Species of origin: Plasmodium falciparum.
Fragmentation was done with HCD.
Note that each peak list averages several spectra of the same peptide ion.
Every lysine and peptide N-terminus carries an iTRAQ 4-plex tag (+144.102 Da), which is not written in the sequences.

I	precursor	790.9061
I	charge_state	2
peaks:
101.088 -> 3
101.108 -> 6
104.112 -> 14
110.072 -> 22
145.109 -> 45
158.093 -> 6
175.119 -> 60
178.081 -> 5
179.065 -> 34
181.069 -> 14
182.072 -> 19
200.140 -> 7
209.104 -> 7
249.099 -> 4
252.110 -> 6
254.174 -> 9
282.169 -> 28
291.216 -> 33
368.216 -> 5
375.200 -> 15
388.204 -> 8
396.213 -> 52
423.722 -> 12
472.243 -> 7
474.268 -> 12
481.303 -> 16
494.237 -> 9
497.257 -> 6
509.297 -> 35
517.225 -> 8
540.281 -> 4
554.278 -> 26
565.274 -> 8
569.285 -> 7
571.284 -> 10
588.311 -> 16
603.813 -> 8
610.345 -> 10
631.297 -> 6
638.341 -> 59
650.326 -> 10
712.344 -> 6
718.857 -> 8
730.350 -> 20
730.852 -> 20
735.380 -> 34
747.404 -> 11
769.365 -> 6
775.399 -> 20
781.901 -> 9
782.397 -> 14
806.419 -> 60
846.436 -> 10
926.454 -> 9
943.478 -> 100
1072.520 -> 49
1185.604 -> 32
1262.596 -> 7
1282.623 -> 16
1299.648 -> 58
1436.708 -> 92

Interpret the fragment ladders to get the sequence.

A neutral mass of 1579.798 Da follows from the precursor at m/z 790.9061 with charge 2+.

y series, C-terminal residue first, counted from water plus a proton (19.018):
y1 175.119: +156.101 = R
y3 375.200: +200.081 = a gap, perhaps A + E, or C + P
y4 474.268: +99.068 = V
y5 588.311: +114.043 = N
y6 735.380: +147.069 = F
y7 806.419: +71.039 = A
y8 943.478: +137.059 = H
y9 1072.520: +129.042 = E
y10 1185.604: +113.084 = L/I
y11 1299.648: +114.044 = N
Mass difference, last y ion to MH+: 281.16 = H with the terminal +144.10

From a start of one proton (1.007), the b ions read from the N-terminal end:
b1 282.169: +281.162 = H with the terminal +144.10
b2 396.213: +114.044 = N
b3 509.297: +113.084 = L/I
b4 638.341: +129.044 = E
b5 775.399: +137.058 = H
b6 846.436: +71.037 = A

These steps get as far as HNLEHAFNV(200.081 Da)R, leaving the gaps open. Each L may be isoleucine.

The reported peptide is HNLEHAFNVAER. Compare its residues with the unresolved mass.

200.081 = AE (calculated 200.080)
Peptide mass: 1579.798 Da (calculated).

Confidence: 0.99
Peak identities:
110.072 → H immonium
145.109 → intact tag
158.093 → y1-NH3
175.119 → y1
209.104 → int(HA)
254.174 → a1
282.169 → b1
368.216 → a2
375.200 → y3
396.213 → b2
423.722 → b6^2
472.243 → y8^2
474.268 → y4
481.303 → a3
494.237 → int(NLEH)
497.257 → b7^2
509.297 → b3
554.278 → b8^2
571.284 → y5-NH3
588.311 → y5
603.813 → b9^2
610.345 → a4
638.341 → b4
650.326 → y11^2
735.380 → y6
747.404 → a5
775.399 → b5
781.901 → precursor-H2O^2
782.397 → precursor-NH3^2
806.419 → y7
846.436 → b6
926.454 → y8-NH3
943.478 → y8
1072.520 → y9
1185.604 → y10
1282.623 → y11-NH3
1299.648 → y11